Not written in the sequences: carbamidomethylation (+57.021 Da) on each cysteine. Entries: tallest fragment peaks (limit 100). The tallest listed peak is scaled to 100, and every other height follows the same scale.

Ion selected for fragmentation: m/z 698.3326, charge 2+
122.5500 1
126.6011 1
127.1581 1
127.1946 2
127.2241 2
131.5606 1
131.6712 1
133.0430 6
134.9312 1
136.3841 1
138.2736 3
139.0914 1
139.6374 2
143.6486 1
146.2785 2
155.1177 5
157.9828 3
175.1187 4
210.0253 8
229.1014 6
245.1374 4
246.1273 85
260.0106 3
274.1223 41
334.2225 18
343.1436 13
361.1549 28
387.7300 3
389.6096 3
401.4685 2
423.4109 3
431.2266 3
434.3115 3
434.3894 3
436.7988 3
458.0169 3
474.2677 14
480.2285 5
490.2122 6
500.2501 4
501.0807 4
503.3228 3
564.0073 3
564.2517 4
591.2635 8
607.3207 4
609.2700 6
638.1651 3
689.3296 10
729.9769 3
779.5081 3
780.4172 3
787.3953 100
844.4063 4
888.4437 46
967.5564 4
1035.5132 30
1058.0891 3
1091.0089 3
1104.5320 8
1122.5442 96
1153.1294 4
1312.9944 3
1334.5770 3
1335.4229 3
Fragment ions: 175.12 -> y1 +R; 474.27 -> y4 +GLE; 787.40 -> y7 +PTD; 888.44 -> y8 +T; 1035.51 -> y9 +F; 1122.54 -> y10 +S; 274.12 -> b2 +CL; 361.15 -> b3 +S; 609.27 -> b5 +FT; 1104.53 -> y10-H2O; 343.14 -> b3-H2O; 490.21 -> b4-H2O; 591.26 -> b5-H2O; 133.04 -> a1; 246.13 -> a2; 689.33 -> precursor-H2O(2+)
Best hit: CLSFTPTDGLER [confident]
Modified residues: only the fixed ones
Calculated monoisotopic mass: 1394.6500 Da
Matched intensity: 75%
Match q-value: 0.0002
Protein's organism: Dehalococcoides mccartyi

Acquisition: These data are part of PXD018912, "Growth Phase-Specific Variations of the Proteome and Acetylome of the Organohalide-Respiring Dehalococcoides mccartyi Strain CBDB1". Biological source: Dehalococcoides mccartyi CBDB1. Experimental condition: strain: CBDB1; material: cells; medium: carbonate-buffered synthetic medium with acetate, hydrogen and 1,2,3-trichlorobenzene. Protein digestion was performed with trypsin.